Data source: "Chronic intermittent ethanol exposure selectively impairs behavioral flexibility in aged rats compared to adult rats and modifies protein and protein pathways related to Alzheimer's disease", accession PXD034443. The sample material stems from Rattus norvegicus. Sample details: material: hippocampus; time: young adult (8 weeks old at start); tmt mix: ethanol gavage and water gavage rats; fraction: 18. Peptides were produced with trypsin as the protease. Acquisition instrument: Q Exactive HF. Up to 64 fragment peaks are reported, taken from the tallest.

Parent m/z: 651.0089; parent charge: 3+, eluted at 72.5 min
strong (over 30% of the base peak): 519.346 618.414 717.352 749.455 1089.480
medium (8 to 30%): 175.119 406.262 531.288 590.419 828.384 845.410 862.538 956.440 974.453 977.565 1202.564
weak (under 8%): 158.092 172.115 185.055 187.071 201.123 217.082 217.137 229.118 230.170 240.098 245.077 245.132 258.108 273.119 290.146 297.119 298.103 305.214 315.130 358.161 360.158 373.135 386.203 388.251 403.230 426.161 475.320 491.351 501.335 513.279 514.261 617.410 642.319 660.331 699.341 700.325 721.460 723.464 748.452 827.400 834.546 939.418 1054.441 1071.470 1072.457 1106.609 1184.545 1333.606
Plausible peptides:
1. [TMTpro]-TLVMLDEQGEQLDR (99%)
Monoisotopic mass: 1950.0053 Da | Matched intensity: 96% | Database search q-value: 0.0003 | Stretches of unproven order: none
Assignments: [(158.092, "y1-NH3"), (175.119, "y1"), (187.071, "internal GE"), (201.123, "internal LD-CO"), (217.082, "internal DE-CO"), (217.137, "internal ML-CO"), (229.118, "internal LD"), (240.098, "internal EQ-H2O"), (245.077, "internal DE"), (245.132, "internal ML"), (258.108, "internal EQ"), (273.119, "y2-NH3"), (290.146, "y2"), (297.119, "internal EQG-H2O"), (305.214, "cleaved tag"), (315.130, "internal EQG"), (358.161, "internal LDE"), (360.158, "internal MLD"), (373.135, "internal DEQ"), (386.203, "y3-NH3"), (403.230, "y3"), (406.262, "b1"), (491.351, "a2"), (501.335, "b2-H2O"), (513.279, "y4-H2O"), (514.261, "y4-NH3"), (519.346, "b2"), (531.288, "y4"), (590.419, "a3"), (618.414, "b3"), (642.319, "y5-H2O"), (660.331, "y5"), (699.341, "y6-H2O"), (700.325, "y6-NH3"), (717.352, "y6"), (721.460, "a4"), (749.455, "b4"), (827.400, "y7-H2O"), (828.384, "y7-NH3"), (834.546, "a5"), (845.410, "y7"), (862.538, "b5"), (956.440, "y8-H2O"), (974.453, "y8"), (977.565, "b6"), (1071.470, "y9-H2O"), (1072.457, "y9-NH3"), (1089.480, "y9"), (1106.609, "b7"), (1184.545, "y10-H2O"), (1202.564, "y10"), (1333.606, "y11")]